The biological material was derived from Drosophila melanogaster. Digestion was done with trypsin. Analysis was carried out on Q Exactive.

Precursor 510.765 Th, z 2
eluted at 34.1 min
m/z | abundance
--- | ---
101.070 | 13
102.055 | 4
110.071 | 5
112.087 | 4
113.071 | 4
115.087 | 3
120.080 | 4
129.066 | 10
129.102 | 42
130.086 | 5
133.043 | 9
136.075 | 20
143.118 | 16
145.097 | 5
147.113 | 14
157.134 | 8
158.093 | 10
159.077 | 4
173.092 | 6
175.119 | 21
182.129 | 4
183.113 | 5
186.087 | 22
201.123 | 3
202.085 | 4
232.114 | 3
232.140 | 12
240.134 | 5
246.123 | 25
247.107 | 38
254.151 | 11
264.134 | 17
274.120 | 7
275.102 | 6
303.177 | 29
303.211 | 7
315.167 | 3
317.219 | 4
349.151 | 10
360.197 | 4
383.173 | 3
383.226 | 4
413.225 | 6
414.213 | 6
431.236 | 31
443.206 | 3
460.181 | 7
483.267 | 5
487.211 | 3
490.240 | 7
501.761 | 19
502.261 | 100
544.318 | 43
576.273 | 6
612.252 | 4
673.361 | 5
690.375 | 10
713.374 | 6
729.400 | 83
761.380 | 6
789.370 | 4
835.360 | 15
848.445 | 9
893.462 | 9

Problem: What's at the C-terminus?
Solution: The residue is arginine (R).

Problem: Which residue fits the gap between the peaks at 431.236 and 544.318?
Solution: Delta = 113.082; match: leucine or isoleucine (L/I) (residue mass 113.084).

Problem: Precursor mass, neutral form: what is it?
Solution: From (m/z − 1.00728) × 2 we get 1019.515 Da.

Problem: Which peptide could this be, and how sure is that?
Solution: QYGQLQAGR
Match confidence: 0.99

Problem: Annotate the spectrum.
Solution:
101.070: a1
112.087: imm(R-NH3)
129.066: int. AG
136.075: imm(Y)
158.093: y1-NH3
175.119: y1
186.087: int. GQ
232.140: y2
264.134: a2
274.120: b2-H2O
275.102: b2-NH3
303.177: y3
349.151: b3
413.225: y4-H2O
414.213: y4-NH3
431.236: y4
460.181: b4-NH3
501.761: p-H2O²⁺
544.318: y5
729.400: y7

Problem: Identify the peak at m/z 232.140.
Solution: The ion y2 gives the peak at m/z 232.140; it corresponds to the last 2 residues (GR), charge 1+.

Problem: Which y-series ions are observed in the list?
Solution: y1, y2, y3, y4, y5 and y7.

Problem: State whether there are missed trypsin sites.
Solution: No missed cleavages.